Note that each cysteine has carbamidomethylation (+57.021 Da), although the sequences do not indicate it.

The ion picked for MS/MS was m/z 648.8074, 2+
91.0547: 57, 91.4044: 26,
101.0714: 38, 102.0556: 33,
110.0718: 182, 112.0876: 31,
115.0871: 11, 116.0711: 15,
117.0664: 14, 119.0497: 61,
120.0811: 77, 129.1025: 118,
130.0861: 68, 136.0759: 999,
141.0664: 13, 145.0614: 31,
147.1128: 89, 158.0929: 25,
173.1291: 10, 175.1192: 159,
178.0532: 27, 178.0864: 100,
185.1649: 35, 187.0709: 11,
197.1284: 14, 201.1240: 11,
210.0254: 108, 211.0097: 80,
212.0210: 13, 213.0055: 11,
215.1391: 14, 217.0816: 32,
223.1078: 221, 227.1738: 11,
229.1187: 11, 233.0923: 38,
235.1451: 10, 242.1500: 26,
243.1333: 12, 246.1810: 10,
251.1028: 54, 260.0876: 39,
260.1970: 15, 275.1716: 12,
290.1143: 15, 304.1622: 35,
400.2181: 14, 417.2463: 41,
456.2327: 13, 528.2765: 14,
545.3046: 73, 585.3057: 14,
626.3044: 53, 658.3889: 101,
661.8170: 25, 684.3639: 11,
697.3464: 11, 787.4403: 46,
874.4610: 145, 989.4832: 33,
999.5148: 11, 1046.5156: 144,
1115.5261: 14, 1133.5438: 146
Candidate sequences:
1. YSGDSELQLER - 99%
PTMs: none
Theoretical neutral mass: 1295.5994 Da
Matched intensity: 65%
Cleavages seen: 9 of 10
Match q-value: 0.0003
Order not shown by the fragments: S5-E6
Peak annotations: immonium Q (101.0714), immonium E (102.0556), immonium R-NH3 (112.0876), internal-SG-CO (117.0664), immonium Y (136.0759), internal-SG (145.0614), y1-NH3 (158.0929), y1 (175.1192), internal-EL-CO (215.1391), internal-SE (217.0816), a2 (223.1078), b2-H2O (233.0923), internal-LQ (242.1500), internal-EL (243.1333), b2 (251.1028), internal-SGD (260.0876), b3-H2O (290.1143), y2 (304.1622), y3-NH3 (400.2181), y3 (417.2463), y4-NH3 (528.2765), y4 (545.3046), y5 (658.3889), y7 (874.4610), y8 (989.4832), y9 (1046.5156), y10-H2O (1115.5261), y10 (1133.5438)

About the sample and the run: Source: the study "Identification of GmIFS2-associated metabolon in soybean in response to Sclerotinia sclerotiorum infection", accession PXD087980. The sample under study is from Glycine max. Sample details: strain: Williams 82; material: stem; genotype: GmIFS2-YFP transgenic; treatment: Sclerotinia sclerotiorum infection; extract: anti-GFP co-immunoprecipitation. Proteins were subjected to digestion with trypsin. Instrument for these spectra: Q Exactive.